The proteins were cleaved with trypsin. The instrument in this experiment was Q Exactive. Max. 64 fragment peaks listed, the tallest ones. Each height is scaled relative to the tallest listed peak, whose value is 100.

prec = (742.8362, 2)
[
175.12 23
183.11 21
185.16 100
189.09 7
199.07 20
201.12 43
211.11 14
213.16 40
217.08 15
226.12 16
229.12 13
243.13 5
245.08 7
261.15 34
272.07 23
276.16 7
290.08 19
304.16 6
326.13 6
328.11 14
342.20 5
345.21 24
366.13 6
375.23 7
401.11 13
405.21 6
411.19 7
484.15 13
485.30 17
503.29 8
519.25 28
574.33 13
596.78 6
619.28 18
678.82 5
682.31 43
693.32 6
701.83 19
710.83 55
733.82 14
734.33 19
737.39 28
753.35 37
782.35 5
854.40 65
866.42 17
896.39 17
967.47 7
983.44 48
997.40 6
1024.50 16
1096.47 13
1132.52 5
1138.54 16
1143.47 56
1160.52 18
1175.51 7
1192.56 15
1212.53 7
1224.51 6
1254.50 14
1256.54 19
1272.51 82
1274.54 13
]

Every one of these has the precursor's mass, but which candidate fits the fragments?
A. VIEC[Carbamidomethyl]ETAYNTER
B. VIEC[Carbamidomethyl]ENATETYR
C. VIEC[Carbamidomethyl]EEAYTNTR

A, peptide VIEC[Carbamidomethyl]ETAYNTER.

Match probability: 0.99
Ions assigned: 175.12 (y1), 304.16 (y2), 405.21 (y3), 519.25 (y4), 682.31 (y5), 753.35 (y6), 854.40 (y7), 983.44 (y8), 1143.47 (y9), 1272.51 (y10), 213.16 (b2), 342.20 (b3), 1254.50 (y10-18), 185.16 (a2), 733.82 (prec-18(2+)), 734.33 (prec-17(2+)), 243.13 (int IE), 272.07 (int EC[Carbamidomethyl]-18), 290.08 (int EC[Carbamidomethyl])